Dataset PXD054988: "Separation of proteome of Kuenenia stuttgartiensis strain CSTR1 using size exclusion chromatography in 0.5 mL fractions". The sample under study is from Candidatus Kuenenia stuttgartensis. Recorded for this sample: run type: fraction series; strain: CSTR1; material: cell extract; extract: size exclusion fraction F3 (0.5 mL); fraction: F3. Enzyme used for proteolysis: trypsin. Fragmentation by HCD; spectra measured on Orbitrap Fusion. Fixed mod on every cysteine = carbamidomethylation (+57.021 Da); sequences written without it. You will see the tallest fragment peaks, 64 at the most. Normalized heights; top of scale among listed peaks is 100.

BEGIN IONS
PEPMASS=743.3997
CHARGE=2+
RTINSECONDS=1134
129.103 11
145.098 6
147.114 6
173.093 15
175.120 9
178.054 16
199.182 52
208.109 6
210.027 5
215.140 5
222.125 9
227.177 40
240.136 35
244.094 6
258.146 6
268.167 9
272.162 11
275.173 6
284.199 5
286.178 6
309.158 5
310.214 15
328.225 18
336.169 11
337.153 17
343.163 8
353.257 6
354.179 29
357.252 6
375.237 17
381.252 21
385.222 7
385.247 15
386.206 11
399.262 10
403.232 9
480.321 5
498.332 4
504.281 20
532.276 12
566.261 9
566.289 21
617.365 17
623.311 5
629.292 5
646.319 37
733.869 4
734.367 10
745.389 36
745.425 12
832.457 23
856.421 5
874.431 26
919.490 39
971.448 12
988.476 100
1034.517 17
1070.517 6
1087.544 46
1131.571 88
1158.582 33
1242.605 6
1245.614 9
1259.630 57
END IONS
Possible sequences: {"ILTAVNEVNEQQK": 0.99}
Bonds covered: 11 of 12 | From protein: UDP-glucose 6-dehydrogenase (tuaD, Q1Q302) | Position in protein: 284-296 | Species: Kuenenia stuttgartiensis
Assignments:
129.10: y1-H2O
145.10: internal-TA-CO
147.11: y1
173.09: internal-TA
199.18: a2
215.14: internal-LT
227.18: b2
244.09: internal-NE
258.15: y2-NH3
268.17: internal-LTA-H2O
272.16: internal-TAV
275.17: y2
286.18: internal-LTA
310.21: b3-H2O
328.23: b3
343.16: internal-VNE
381.25: b4-H2O
385.22: y3-H2O
385.25: internal-LTAV
386.21: y3-NH3
399.26: b4
403.23: y3
480.32: b5-H2O
498.33: b5
532.28: y4
629.29: y5-NH3
646.32: y5
745.39: y6
856.42: y7-H2O
874.43: y7
971.45: y8-NH3
988.48: y8
1070.52: y9-NH3
1087.54: y9
1158.58: y10
1242.61: y11-NH3
1259.63: y11